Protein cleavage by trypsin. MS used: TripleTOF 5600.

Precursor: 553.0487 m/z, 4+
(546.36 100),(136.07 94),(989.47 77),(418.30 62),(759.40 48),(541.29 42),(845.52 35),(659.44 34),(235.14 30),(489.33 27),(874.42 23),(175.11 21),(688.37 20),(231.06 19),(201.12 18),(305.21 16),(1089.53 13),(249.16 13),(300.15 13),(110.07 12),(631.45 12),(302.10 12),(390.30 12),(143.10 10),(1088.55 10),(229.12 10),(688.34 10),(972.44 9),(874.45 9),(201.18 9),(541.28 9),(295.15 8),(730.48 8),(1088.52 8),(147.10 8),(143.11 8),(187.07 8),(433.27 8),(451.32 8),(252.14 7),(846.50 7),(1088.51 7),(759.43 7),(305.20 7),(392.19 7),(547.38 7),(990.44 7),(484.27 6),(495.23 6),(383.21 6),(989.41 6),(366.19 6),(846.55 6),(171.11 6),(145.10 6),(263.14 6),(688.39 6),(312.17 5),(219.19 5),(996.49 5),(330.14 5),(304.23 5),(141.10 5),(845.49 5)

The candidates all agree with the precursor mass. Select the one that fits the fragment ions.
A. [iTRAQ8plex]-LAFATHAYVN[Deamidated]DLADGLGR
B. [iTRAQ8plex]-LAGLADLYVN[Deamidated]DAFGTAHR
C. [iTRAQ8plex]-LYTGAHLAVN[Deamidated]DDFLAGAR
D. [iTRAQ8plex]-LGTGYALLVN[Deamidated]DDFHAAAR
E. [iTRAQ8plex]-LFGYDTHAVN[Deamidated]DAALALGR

B

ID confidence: 0.90
Not ruled out: [iTRAQ8plex]-LAGLADLYVNDAFGTAHR picked at isotope +1, 0.05
Fragment matches (best match): 295.15 y2-NH3, 302.10 N[Deamidated]DA internal, 312.17 y2, 366.19 y3-NH3, 383.21 y3, 390.30 a1, 418.30 b1, 484.27 y4, 489.33 b2, 495.23 y9 2+, 541.28 y5, 546.36 b3, 631.45 a4, 659.44 b4, 688.34 y6, 730.48 b5, 759.40 y7, 874.42 y8, 1088.51 y10